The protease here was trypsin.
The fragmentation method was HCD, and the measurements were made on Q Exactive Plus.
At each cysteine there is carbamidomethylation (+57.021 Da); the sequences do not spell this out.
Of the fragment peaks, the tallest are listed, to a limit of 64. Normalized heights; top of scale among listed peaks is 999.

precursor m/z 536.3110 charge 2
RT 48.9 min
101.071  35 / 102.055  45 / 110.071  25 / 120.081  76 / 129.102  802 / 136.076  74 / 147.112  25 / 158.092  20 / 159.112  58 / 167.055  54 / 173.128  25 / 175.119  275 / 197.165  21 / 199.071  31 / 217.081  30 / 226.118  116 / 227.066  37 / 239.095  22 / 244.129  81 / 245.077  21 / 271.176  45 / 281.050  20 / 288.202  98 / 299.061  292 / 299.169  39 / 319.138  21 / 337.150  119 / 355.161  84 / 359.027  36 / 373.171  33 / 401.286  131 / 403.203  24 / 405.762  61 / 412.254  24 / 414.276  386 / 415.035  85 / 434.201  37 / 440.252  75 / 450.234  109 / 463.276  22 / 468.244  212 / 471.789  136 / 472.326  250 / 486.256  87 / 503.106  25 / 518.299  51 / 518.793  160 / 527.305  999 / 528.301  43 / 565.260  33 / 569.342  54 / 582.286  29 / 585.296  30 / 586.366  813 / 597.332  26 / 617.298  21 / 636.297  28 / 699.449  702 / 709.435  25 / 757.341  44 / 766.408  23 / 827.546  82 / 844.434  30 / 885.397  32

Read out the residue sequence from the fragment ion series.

Neutral precursor mass: 1070.607 Da, from m/z 536.3110 at charge 2+.

Start at 19.018 (water plus a proton) and follow the y series from the C-terminus:
y1 175.119: +156.101 = R
y2 288.202: +113.083 = L/I
y3 401.286: +113.084 = L/I
y4 472.326: +71.040 = A
y5 586.366: +114.040 = N
y6 699.449: +113.083 = L/I
y7 827.546: +128.097 = K
The whole peptide (MH+) lies 244.07 above the last y ion, matching perhaps D + E, or M(+15.99) + P (order unknown)

b series (read from the N-terminus; start 1.007, a proton):
b2 245.077: +244.070 = perhaps D + E, or M(+15.99) + P (order unknown)
b3 373.171: +128.094 = K
b4 486.256: +113.085 = L/I

Result: [gap 244.070]KLNALLR, incomplete where a mass is shown. Mass does not tell L from I, so L stands for either.

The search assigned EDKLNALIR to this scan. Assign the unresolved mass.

The gap of 244.070 is ED, calculated 244.070.
The whole peptide comes to 1070.608 Da, against 1070.607 measured.

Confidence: very high, 99%
Peak identities: 102.055 (a1), 158.092 (y1-NH3), 175.119 (y1), 217.081 (a2), 227.066 (b2-H2O), 244.129 (int(DK)), 245.077 (b2), 271.176 (y2-NH3), 288.202 (y2), 299.169 (int(LNA)), 355.161 (b3-H2O), 373.171 (b3), 401.286 (y3), 405.762 (y7-NH3^2), 412.254 (int(LNAL)), 414.276 (y7^2), 440.252 (b8-H2O^2), 463.276 (y8-NH3^2), 468.244 (b4-H2O), 471.789 (y8^2), 472.326 (y4), 486.256 (b4), 527.305 (parent-H2O^2), 569.342 (y5-NH3), 582.286 (b5-H2O), 586.366 (y5), 699.449 (y6), 766.408 (b7-H2O), 827.546 (y7)